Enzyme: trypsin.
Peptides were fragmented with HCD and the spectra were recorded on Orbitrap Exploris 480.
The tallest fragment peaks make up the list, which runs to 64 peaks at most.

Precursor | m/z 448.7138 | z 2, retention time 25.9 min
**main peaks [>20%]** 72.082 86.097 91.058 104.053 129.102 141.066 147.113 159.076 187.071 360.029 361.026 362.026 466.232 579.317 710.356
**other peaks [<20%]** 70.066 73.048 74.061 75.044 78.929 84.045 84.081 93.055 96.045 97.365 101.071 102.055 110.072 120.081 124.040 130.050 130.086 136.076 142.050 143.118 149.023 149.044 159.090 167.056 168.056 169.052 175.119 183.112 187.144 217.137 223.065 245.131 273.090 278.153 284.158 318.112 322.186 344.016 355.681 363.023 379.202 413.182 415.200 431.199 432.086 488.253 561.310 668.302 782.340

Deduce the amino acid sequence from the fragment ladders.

Precursor neutral mass is 895.413 Da (m/z 448.7138, charge state 2+).

Here is the y series, read from the C-terminus and starting from water plus a proton (19.018):
y1 147.113: +128.095 = K
y2 278.153: +131.040 = M
y3 379.202: +101.049 = T
y4 466.232: +87.030 = S
y5 579.317: +113.085 = L/I
y6 710.356: +131.039 = M
Intact peptide (MH+) less the final y ion: 186.06 = a gap that fits W, or A + D, or E + G (order open)

b series, read from the N-terminus, starting from a proton (1.007):
b 187.071: +186.064 = a gap that fits W, or A + D, or E + G (order open)
b 318.112: +131.041 = M
b 431.199: +113.087 = L/I

These steps get as far as [186.064]MLSTMK, leaving the gaps open. Mass does not tell L from I, so L stands for either.

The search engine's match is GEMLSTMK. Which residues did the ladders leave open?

186.064 = GE (calculated 186.064)
Its calculated mass is 895.414 Da, and the precursor gives 895.413.

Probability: 0.99
Identified fragments: a2+ = 159.076 | imm M = 104.053 | imm L/I = 86.097 | b2+ = 187.071 | y6+ = 710.356 | y4+ = 466.232 | y5+ = 579.317 | y1+ = 147.113 | y1-H2O+ = 129.102 | int(ML-CO) = 217.137 | imm E = 102.055 | imm K-NH3 = 84.081 | y2+ = 278.153 | y3+ = 379.202 | imm E-H2O = 84.045 | y1-NH3+ = 130.086 | b3+ = 318.112 | imm T = 74.061 | int(ML) = 245.131 | b4+ = 431.199 | y6++ = 355.681 | y5-H2O+ = 561.310 | b4-H2O+ = 413.182